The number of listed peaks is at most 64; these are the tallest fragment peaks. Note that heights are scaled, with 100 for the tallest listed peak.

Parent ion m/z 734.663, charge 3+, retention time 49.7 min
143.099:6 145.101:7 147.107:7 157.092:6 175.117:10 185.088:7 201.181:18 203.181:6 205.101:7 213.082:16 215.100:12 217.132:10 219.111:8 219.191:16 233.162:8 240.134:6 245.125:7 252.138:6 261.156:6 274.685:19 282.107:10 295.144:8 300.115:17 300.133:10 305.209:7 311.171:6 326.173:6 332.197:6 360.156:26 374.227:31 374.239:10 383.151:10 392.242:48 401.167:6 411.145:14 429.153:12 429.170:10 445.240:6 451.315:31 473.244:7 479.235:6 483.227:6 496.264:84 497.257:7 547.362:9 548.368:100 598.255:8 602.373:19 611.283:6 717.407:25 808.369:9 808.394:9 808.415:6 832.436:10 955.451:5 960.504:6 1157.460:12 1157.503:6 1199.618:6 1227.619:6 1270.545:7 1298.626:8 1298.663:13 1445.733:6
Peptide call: [Acetyl]-ATMNPFDLLSDDTQDPSHR
Probability: 0.90
Next best: none in contention
Modified residues: acetylation on the N-terminus | Elemental formula: C92H140N26O35S | Bond coverage: 6 of 18 | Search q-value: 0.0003
Assignments:
y(4) 496.26
b(2) 215.10
y(10) 1157.46
y(1) 175.12
y(2)-NH3 295.14
y(11) 1270.55
y(4)-NH3 479.24
y(5) 611.28

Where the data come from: Biological source: Arachis hypogaea. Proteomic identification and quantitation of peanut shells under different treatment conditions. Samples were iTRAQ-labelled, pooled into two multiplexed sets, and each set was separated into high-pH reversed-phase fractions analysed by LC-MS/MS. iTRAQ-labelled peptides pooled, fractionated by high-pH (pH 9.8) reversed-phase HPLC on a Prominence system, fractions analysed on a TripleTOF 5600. Recorded for this sample: run type: fraction series; material: shell; extract: high-pH reversed-phase peptide fraction; itraq channels: mixed treatment conditions. Proteolysis: trypsin. The experiment used TripleTOF 5600 as its mass spectrometer.